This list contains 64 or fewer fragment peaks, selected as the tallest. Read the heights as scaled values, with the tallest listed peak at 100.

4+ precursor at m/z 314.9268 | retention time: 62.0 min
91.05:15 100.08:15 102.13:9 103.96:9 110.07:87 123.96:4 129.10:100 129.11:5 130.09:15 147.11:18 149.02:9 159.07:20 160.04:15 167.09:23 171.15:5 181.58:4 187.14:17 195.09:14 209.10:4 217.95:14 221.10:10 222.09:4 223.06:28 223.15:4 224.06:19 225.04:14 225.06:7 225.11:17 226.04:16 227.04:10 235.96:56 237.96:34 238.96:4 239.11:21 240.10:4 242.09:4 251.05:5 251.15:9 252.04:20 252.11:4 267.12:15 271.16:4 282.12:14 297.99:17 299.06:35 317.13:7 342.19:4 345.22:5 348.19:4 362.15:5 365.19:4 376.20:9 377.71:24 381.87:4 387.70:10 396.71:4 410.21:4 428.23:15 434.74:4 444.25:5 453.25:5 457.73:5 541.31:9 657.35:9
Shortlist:
1. LTHINHISH(cam)K (75%)
2. another sequence or form (25%)
Measured neutral mass: 1255.678 Da
Ion assignments: 110.07 (H immonium) | 129.10 (y1-H2O) | 130.09 (y1-NH3) | 147.11 (y1) | 187.14 (a2) | 271.16 (y4^2) | 348.19 (y8^3) | 365.19 (int HIN) | 381.87 (y9^3) | 387.70 (y6-H2O^2) | 396.71 (y6^2) | 410.21 (y3-H2O) | 428.23 (y3) | 444.25 (y7-H2O^2) | 453.25 (y7^2) | 541.31 (y4)

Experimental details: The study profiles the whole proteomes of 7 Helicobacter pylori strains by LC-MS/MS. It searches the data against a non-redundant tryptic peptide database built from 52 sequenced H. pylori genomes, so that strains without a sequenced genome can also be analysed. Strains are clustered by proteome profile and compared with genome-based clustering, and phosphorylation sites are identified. The sample: organism: Helicobacter pylori. Proteins were digested with trypsin.